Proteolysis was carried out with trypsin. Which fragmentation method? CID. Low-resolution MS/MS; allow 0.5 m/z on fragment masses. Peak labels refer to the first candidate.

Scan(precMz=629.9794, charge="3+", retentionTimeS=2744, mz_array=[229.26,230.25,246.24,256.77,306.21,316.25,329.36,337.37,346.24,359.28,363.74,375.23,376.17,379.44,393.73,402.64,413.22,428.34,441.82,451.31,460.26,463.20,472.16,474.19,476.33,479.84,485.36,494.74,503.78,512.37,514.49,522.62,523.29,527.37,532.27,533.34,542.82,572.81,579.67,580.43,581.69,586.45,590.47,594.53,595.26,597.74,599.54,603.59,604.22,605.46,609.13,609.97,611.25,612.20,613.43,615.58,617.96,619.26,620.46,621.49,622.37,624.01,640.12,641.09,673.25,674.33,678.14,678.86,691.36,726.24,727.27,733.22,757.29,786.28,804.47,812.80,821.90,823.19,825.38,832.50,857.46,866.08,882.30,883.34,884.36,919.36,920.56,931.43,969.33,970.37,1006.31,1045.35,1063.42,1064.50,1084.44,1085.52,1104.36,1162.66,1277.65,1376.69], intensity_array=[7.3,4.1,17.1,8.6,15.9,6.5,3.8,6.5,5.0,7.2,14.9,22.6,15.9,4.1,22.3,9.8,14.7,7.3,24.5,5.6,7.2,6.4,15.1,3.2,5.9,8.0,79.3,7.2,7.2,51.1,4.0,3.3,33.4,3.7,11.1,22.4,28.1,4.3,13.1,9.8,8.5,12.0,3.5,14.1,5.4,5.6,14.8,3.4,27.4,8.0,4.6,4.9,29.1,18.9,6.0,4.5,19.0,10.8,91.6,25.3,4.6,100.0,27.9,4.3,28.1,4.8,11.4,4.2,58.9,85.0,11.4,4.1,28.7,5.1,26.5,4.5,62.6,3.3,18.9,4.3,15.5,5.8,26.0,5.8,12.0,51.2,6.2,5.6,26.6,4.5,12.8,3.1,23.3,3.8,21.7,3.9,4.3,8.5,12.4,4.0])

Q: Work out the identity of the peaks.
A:
y2	246.24
y3	375.23
y4	512.37
y4 2+	256.77
y5	611.25
y5 2+	306.21
y6	726.24
y6 2+	363.74
y7	825.38
y7 2+	413.22
y8	882.30
y8 2+	441.82
y9	969.33
y9 2+	485.36
y10	1084.44
y10 2+	542.82
y11 2+	599.54
y13 2+	678.14
b3	533.34
b4	604.22
b5	691.36
b6	804.47
b7	919.36
b8	1006.31
b8 2+	503.78
b9	1063.42
b9 2+	532.27
b10	1162.66
b10 2+	581.69
b11	1277.65
b12	1376.69
b13 2+	757.29
b14 2+	821.90
b15 2+	857.46
b5-H2O	673.25
b9-H2O 2+	523.29
precursor-H2O 3+	624.01
b5-H2O iso1	674.33
y6 iso1	727.27
y8 iso1	883.34
y9 iso1	970.37
b9 iso1	1064.50
y10 iso1	1085.52

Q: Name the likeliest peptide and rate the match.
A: (+229.16)-STDASLDSGVDVHEAR (confident)

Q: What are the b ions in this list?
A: b3, b4, b5, b6, b7, b8, b9, b10, b11, b12, b13, b14 and b15.